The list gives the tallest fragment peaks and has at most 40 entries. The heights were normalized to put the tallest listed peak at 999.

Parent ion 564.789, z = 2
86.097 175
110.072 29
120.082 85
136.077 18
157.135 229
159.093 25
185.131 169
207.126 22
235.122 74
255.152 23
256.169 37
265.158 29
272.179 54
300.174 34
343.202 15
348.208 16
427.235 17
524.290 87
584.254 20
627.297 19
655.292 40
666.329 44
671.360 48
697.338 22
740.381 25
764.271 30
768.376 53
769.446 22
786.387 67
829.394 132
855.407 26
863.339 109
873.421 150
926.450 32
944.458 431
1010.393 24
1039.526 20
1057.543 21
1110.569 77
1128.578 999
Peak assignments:
1128.578 parent
944.458 y9
157.135 a2
86.097 imm(L/I)
185.131 b2
873.421 y8
524.290 y5
120.082 imm(F)
235.122 PH internal
786.387 y7
768.376 y7-H2O
671.360 y6
256.169 b3
926.450 y9-H2O
110.072 imm(H)
855.407 y8-H2O
207.126 PH-CO internal
1057.543 y10
1039.526 b10
427.235 y4
348.208 PHI internal
343.202 b4
Proposed peptide: ALASDFPHISA (99%)
PTMs: none; Calculated monoisotopic mass: 1127.5611 Da; Explained intensity: 79%; Cleavages seen: 8 of 10; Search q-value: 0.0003; Order not fixed by the main ion series: H8-S10

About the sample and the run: The biological source of the sample is Homo sapiens. Recorded for this sample: run type: fraction series; strain: SK-N-MC expressing HLA-A*02:01; material: cells; health: Ewing sarcoma; treatment: untreated; extract: HLA class I peptides (bb7.2 immunoprecipitation); fraction: 3. Measurement was carried out with no protease digestion. Spectra from Orbitrap Fusion.